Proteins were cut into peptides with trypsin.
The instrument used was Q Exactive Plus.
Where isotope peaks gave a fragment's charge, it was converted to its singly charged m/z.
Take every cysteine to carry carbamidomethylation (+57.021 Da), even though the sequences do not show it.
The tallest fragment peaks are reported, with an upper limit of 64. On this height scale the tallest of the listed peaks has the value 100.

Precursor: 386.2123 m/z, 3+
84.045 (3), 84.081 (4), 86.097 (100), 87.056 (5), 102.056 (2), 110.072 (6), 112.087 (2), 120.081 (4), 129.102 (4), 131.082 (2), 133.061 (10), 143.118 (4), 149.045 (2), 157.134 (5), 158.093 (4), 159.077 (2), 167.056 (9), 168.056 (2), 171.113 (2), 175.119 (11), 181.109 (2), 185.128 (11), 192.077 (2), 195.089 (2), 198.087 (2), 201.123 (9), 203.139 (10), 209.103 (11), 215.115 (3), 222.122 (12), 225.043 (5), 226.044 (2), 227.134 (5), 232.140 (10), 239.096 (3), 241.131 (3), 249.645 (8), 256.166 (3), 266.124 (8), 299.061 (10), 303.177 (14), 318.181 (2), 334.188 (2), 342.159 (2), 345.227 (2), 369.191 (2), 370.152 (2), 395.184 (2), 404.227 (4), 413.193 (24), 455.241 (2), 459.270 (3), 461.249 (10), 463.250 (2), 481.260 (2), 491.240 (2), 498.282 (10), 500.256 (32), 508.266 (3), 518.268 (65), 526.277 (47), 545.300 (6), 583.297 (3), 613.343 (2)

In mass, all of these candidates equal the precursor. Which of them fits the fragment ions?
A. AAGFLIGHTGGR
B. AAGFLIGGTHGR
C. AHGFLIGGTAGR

AHGFLIGGTAGR, candidate C. b and y ions matched in the spectrum: 3 for A, 3 for B and 11 for C.

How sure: 0.99
Assignments: 175.119 [y_1], 232.140 [y_2], 303.177 [y_3], 404.227 [y_4], 461.249 [y_5], 518.268 [y_6], 209.103 [b_2], 266.124 [b_3], 413.193 [b_4], 526.277 [b_5], 463.250 [b_10++], 158.093 [y_1-NH3], 215.115 [y_2-NH3], 222.122 [y_5-H2O++], 500.256 [y_6-H2O], 613.343 [y_7-H2O], 395.184 [b_4-H2O], 508.266 [b_5-H2O], 181.109 [a_2], 498.282 [a_5], 131.082 [int GT-CO], 143.118 [int IG-CO], 159.077 [int GT], 171.113 [int IG], 195.089 [int HG], 318.181 [int GFL], 455.241 [int HGFL], 86.097 [immonium L/I], 110.072 [immonium H], 112.087 [immonium R-NH3], 120.081 [immonium F]